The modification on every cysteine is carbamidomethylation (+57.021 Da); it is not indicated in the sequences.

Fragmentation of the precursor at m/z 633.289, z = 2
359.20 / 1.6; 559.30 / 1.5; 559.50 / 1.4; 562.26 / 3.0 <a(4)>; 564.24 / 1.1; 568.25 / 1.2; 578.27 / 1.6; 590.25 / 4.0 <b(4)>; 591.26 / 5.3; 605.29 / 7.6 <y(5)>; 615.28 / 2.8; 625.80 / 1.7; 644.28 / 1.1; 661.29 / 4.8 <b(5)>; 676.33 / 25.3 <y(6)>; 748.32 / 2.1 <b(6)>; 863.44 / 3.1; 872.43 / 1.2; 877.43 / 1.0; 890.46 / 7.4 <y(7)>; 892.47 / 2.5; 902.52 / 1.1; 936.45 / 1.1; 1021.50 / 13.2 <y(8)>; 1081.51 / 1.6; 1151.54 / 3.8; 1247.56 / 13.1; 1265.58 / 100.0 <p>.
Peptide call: DEMK[hydroxyisobutyryl]ASDLDR
Confidence in the match: 90%
Mods: hydroxyisobutyrylation on K4; Share of listed intensity explained: 78%; Bonds covered: 5 of 9; Protein match: Laminin subunit gamma-1 (Lamc1, P02468); Location: 1545-1554; Taxon: Mus musculus; Neutral mass: 1264.563 Da; Order taken from the database: D1-E2, D7-R10

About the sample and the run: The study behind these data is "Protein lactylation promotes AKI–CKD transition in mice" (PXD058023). Sample: Mus musculus. Sample conditions: material: kidney. Digestion was done with trypsin. Acquisition instrument: timsTOF Pro. Where isotope peaks gave a fragment's charge, it was converted to its singly charged m/z.